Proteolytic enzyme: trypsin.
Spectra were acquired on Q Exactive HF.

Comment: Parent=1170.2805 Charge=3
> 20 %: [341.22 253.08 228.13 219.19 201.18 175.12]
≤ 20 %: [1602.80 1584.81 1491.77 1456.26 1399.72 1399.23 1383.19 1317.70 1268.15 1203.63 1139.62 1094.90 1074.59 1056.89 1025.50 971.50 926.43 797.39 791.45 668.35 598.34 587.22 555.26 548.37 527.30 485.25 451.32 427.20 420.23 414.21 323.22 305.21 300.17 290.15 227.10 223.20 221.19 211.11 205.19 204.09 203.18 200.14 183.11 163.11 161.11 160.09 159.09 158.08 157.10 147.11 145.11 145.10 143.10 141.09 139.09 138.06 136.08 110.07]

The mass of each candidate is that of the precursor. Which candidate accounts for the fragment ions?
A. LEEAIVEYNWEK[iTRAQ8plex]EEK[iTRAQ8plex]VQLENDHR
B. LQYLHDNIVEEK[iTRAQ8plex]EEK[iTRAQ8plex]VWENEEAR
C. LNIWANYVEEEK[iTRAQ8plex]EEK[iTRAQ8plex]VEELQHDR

The answer is LNIWANYVEEEK[iTRAQ8plex]EEK[iTRAQ8plex]VEELQHDR, option C.

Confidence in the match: very strong
Assigned peaks: imm H at 110.07, imm Y at 136.08, imm W at 159.09, y1+ at 175.12, a2+ at 200.14, b2-NH3+ at 211.11, b2+ at 228.13, y2+ at 290.15, internal IW at 300.17, b3+ at 341.22, internal NIW at 414.21, y3+ at 427.20, internal NIWA at 485.25, b4+ at 527.30, y4+ at 555.26, b5+ at 598.34, y5+ at 668.35, y6+ at 797.39, y7+ at 926.43, y8+ at 1025.50, y12++ at 1074.59, y14++ at 1203.63, y15++ at 1268.15, y16++ at 1317.70, y17++ at 1399.23, y18++ at 1456.26, y19++ at 1491.77, y20++ at 1584.81